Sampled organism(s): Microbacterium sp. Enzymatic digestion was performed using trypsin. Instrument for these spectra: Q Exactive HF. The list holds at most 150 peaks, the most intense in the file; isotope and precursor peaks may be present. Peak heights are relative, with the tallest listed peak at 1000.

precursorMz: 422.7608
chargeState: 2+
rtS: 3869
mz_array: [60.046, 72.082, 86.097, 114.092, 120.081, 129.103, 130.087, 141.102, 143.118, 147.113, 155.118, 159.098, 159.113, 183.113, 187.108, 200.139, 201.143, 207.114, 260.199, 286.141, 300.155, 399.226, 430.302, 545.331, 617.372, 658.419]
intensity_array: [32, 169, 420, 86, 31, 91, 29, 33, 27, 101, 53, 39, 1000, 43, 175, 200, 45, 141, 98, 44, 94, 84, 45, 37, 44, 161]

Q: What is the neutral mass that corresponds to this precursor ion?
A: Applying (m/z − 1.00728) × 2 yields 843.507 Da.

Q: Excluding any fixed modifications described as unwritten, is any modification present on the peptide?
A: No.

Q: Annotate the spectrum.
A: 147.113 [y1], 260.199 [y2], 430.302 [y4], 545.331 [y5], 658.419 [y6], 187.108 [b2], 129.103 [y1-H2O], 130.087 [y1-NH3], 60.046 [a1], 159.113 [a2], 286.141 [int(DAV)], 300.155 [int(LDA)], 399.226 [int(VLDA)], 72.082 [imm V], 86.097 [imm L/I]

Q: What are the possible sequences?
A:
* SVLDAVLK (0.99)